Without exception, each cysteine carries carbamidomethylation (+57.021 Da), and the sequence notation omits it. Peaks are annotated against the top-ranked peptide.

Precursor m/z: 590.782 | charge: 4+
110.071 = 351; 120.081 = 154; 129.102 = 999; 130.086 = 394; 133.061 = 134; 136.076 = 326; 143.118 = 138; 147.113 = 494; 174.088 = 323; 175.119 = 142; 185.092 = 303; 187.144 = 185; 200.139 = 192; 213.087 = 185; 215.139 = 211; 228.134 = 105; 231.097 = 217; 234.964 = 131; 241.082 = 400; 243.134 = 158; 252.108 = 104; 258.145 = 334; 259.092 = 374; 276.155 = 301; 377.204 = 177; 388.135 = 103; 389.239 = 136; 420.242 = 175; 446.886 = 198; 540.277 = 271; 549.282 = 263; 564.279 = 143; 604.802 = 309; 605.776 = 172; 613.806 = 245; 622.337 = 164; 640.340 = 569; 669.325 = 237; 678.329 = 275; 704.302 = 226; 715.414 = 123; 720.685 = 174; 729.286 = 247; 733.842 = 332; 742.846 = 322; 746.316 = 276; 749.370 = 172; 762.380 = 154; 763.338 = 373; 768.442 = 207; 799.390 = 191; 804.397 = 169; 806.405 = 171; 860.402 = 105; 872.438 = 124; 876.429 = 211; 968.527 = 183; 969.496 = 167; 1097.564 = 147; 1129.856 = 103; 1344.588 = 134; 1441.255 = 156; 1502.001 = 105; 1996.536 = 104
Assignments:
147.113 → y1
276.155 → y2
389.239 → y3
640.340 → y5
768.442 → y6
420.242 → y7++
968.527 → y8
1097.564 → y9
549.282 → y9++
613.806 → y10++
678.329 → y11++
742.846 → y12++
799.390 → y13++
763.338 → b6
876.429 → b7
129.102 → y1-H2O
130.086 → y1-NH3
258.145 → y2-H2O
622.337 → y5-H2O
540.277 → y9-H2O++
604.802 → y10-H2O++
669.325 → y11-H2O++
733.842 → y12-H2O++
746.316 → b6-NH3
200.139 → AK internal
215.139 → LE-CO internal
228.134 → NL internal
231.097 → EE-CO internal
241.082 → EE-H2O internal
243.134 → LE internal
252.108 → HN internal
259.092 → EE internal
388.135 → EEE internal
110.071 → Imm-H
120.081 → Imm-F
Assignment: N(+0.98)SFREQLEEEEEAKHNLEK
Certainty: 0.50
Alternative assignments: NSFREQ(+0.98)LEEEEEAKHNLEK (0.50)
Protein match: Myosin-9 (MYH9, P35579); Precursor neutral mass: 2359.099 Da

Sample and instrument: The sample was prepared from Homo sapiens. Sample details: clinical group: histologically normal; time: adult; material: platelets; extract: SDS-PAGE gel protein fractionation; method: gel fractionation, LTQ Orbitrap Elite; fraction: 03. Protein digestion was performed with trypsin. Fragmentation used: HCD.